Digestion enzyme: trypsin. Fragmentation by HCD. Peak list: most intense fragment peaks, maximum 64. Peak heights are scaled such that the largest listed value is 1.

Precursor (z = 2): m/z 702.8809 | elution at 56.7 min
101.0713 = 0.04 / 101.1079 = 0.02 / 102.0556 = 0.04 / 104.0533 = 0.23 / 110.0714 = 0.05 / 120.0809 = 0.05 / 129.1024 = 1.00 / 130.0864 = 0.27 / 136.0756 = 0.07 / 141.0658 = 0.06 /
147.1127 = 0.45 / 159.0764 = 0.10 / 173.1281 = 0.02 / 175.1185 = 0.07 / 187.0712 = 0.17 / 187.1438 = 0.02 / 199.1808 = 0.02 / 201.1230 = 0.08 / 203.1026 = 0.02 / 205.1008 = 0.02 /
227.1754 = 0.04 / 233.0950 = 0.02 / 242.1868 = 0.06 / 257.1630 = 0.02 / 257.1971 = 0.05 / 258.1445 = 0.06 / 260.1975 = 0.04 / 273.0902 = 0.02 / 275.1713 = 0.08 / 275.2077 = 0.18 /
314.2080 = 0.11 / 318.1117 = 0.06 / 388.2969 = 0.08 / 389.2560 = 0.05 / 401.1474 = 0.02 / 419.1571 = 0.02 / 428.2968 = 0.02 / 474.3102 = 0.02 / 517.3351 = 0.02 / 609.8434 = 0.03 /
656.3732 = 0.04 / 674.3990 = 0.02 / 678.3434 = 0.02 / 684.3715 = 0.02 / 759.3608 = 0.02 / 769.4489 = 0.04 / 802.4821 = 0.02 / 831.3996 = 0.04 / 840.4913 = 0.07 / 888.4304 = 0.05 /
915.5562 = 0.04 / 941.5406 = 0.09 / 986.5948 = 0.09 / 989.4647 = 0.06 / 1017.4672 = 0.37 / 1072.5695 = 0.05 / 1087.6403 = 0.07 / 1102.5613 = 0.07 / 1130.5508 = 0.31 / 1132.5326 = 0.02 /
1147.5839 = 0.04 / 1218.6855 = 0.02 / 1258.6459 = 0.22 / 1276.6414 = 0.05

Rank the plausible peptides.
GEMTALREELKK 99%

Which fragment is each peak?
129.1024 = y1-H2O, 147.1127 = y1, 1017.4672 = b9, 1130.5508 = b10, 130.0864 = y1-NH3, 104.0533 = imm(M), 1258.6459 = b11, 275.2077 = y2, 187.0712 = b2, 159.0764 = a2, 986.5948 = y8, 388.2969 = y3, 1087.6403 = y9, 1102.5613 = a10, 242.1868 = int(LK), 989.4647 = a9, 318.1117 = b3, 888.4304 = b8, 257.1971 = y2-H2O, 915.5562 = y7, 102.0556 = imm(E), 609.8434 = y10++, 233.0950 = int(MT), 205.1008 = int(MT-CO), 802.4821 = y6, 419.1571 = b4, 1218.6855 = y10, 101.1079 = imm(K), 517.3351 = y4, 401.1474 = b4-H2O

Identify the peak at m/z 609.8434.
m/z 609.8434 represents y10++, namely the last 10 residues (MTALREELKK), charge 2+.

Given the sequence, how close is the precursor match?
Theory gives m/z 702.8794; the error is then +2.1 ppm.

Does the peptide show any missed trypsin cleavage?
The enzyme failed to cut after R7 and K11, giving a count of 2.